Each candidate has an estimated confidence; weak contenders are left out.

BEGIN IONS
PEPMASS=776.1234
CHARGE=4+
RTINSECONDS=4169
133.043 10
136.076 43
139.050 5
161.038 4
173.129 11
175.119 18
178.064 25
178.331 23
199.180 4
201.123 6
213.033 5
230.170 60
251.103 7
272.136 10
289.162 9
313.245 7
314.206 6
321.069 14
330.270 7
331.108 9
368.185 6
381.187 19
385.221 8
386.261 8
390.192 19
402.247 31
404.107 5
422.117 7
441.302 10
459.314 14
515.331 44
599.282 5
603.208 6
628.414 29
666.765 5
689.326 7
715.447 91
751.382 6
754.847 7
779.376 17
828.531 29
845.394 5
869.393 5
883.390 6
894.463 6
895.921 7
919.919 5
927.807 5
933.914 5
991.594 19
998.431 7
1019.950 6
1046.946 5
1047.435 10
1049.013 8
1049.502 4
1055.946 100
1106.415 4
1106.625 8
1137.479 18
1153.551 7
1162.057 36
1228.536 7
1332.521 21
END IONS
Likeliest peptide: C(cam)C(cam)TK(tmt)PESERMPC(cam)TEDYLSLILNR
Probability: 0.99
Molecular formula: C126[13C]4H214N35[15N]O43S4 | Calculated mass: 3100.4653 Da | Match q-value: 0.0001 | Species: Bos taurus | Measured neutral mass: 3100.464 Da | Order not shown by the fragments: P5-E6, S7-R9, P11-C12
Assigned peaks: y1 (175.119); y2 (289.162); y3 (402.247); y4 (515.331); y5 (628.414); y6 (715.447); y7 (828.531); y8 (991.594); y9 (1106.625); y17++ (1049.013); y19++ (1162.057); y21+++ (927.807); b2 (321.069); b3 (422.117); b4 (779.376); b4++ (390.192); b9++ (689.326); b10++ (754.847); b12++ (883.390); b13++ (933.914); b14++ (998.431); b15++ (1055.946); b16++ (1137.479); y2-NH3 (272.136); y3-NH3 (385.221); y19-NH3++ (1153.551); b3-H2O (404.107); b4-H2O++ (381.187); b15-H2O++ (1046.946); b15-NH3++ (1047.435); b18-H2O++ (1228.536); a1 (133.043); a4 (751.382); internal-LS-CO (173.129); internal-LS (201.123); internal-LSL (314.206); internal-TK(tmt)-H2O (441.302); internal-TK(tmt) (459.314); internal-PESER (599.282); internal-PC(cam)TED (603.208); immonium Y (136.076); intact tag (230.170)

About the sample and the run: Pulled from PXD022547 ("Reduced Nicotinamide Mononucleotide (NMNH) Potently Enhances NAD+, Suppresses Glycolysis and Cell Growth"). Derived from Homo sapiens. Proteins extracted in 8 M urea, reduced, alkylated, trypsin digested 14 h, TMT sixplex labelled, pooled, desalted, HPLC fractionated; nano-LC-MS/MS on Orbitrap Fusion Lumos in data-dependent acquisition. Conditions of this sample: material: cultured cells. Digest: trypsin. Peptides were fragmented with HCD and the spectra were recorded on Orbitrap Fusion Lumos.